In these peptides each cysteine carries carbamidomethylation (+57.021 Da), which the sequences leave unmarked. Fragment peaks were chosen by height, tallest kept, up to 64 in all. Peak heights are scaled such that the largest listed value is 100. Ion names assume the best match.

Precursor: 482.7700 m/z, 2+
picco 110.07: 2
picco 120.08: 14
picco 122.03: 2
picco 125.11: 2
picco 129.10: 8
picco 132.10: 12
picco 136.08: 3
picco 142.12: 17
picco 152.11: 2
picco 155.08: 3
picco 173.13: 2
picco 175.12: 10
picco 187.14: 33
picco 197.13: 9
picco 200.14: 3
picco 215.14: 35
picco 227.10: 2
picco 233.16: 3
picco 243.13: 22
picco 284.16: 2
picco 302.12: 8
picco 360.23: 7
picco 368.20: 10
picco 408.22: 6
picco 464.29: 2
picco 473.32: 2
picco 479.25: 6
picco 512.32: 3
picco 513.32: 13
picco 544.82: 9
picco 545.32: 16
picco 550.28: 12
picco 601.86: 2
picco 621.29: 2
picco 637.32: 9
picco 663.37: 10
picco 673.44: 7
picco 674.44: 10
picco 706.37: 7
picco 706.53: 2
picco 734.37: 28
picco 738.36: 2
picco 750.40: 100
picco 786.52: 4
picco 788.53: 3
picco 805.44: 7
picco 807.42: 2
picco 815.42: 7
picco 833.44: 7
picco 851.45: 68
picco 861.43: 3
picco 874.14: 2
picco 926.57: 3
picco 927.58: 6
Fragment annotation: 132.10: y1, 187.14: a2, 197.13: b2-H2O, 215.14: b2, 284.16: b3-H2O, 479.25: y4, 550.28: y5, 663.37: y6, 706.37: a7, 734.37: b7, 750.40: y7, 805.44: a8, 815.42: b8-H2O, 833.44: b8, 851.45: y8
What it could be:
- ITSLAPEVL and a sodium ion in place of a proton (+21.982 Da), position not fixed by the fragments 90%
From protein: Large ribosomal subunit protein uL14 (rplN, B9L6M3); Position in protein: 114-122

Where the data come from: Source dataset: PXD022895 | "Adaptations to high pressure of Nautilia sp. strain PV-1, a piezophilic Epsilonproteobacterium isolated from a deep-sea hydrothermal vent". The sample material stems from Nautilia sp. PV-1. The study examines how hydrostatic pressure affects protein expression in a piezophilic, thermophilic, chemolithoautotrophic deep-sea vent bacterium. Cells were grown in a high-pressure continuous culture at high pressure (20 MPa) and low pressure, and in low-pressure batch culture, and compared by label-free spectral-counting proteomics with two biological and two technical replicates. Sample details: strain: PV-1; material: cells; genome: NZ_CP026530. The enzyme used for digestion was trypsin. The measurements were made on Q Exactive HF.